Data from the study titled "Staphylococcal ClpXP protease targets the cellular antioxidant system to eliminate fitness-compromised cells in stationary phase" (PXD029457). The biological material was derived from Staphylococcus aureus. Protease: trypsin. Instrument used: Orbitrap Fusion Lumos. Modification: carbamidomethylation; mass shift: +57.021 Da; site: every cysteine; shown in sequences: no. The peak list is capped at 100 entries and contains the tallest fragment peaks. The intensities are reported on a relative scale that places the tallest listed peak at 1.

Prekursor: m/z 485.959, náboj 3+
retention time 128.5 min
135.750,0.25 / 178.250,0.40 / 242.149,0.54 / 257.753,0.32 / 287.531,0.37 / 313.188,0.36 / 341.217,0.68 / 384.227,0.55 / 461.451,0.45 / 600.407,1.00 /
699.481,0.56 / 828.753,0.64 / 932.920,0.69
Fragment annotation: 600.407 y(5), 699.481 y(6), 242.149 b(3), 313.188 b(4), 384.227 b(5), 341.217 internal VLQ
Possible sequences: {"AGLAAMLEVLQVIK": "90%"}
Mods: none
Formula: C66H118N16O18S
Monoisotopic mass: 1454.8531 Da
Explained intensity: 54%
Bonds covered: 5 of 13
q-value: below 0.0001
Precursor neutral mass: 1454.855 Da
Residues the ladder does not order: A1-L3, M6-E8, L10-K14